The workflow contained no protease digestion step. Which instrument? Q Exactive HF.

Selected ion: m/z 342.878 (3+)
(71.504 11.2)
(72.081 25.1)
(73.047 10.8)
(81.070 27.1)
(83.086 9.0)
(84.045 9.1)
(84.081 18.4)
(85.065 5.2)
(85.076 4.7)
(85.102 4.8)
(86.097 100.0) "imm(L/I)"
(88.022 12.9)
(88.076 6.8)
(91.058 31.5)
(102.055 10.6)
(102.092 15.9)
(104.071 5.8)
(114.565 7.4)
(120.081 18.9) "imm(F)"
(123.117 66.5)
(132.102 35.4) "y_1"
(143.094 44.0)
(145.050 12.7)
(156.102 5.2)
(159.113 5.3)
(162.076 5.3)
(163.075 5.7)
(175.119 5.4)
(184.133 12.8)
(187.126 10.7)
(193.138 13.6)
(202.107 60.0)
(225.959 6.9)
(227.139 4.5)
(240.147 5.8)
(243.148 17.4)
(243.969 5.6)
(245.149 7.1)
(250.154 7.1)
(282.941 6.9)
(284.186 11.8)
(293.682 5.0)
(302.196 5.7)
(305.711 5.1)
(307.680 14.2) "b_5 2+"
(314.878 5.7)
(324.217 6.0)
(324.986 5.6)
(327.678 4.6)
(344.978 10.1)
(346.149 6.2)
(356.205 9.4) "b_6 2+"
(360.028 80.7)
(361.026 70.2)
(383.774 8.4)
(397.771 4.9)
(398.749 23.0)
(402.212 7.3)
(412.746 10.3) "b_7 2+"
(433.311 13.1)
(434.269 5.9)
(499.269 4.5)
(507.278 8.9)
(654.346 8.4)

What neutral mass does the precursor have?
Applying (m/z − 1.00728) × 3 yields 1025.612 Da.

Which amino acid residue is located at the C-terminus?
Leucine or isoleucine [L/I].

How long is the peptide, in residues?
It contains 9 residues.

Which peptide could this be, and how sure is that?
1. RRGPFPLAL (95%)

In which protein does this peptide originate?
Transmembrane emp24 domain-containing protein 10 (TMED10, P49755), residues 10 to 18.

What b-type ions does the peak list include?
b5, b6 and b7.

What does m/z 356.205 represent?
m/z 356.205 is labelled b_6 2+, which refers to the first 6 residues (RRGPFP), charge 2+.